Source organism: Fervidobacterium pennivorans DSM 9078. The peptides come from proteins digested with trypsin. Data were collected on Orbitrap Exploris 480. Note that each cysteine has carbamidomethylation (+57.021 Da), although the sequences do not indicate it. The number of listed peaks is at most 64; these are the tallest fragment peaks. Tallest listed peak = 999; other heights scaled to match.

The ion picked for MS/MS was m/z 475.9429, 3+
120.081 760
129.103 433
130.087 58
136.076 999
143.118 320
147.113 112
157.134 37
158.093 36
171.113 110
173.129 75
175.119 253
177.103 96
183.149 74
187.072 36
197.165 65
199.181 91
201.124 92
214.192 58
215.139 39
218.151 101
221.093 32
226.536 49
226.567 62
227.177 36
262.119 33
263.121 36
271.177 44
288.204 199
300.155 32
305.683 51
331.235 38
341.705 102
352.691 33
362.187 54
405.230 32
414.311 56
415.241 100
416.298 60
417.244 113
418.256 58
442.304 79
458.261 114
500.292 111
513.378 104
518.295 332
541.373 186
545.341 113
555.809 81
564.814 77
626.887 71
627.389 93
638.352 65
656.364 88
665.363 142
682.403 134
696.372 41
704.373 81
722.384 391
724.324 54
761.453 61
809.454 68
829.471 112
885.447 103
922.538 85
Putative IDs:
1. KISLVYGFTEIR	secure
Mods: none
Precursor mass error: +2.9 ppm
Intensity explained: 54%
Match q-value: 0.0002
Protein: Histidine--tRNA ligase (hisS, H9UEH2)
Position in protein: 28-39
Species: Fervidobacterium pennivorans
Order not shown by the fragments: K1-L4
Peak identities:
175.119: y1
288.204: y2
417.244: y3
518.295: y4
665.363: y5
722.384: y6
885.447: y7
442.304: b4
541.373: b5
761.453: b7
158.093: y1-NH3
271.177: y2-NH3
704.373: y6-H2O
352.691: y6-H2O^2+
214.192: a2
414.311: a4
513.378: a5
173.129: internal-IS-CO
201.124: internal-IS
221.093: internal-YG
120.081: F immonium
136.076: Y immonium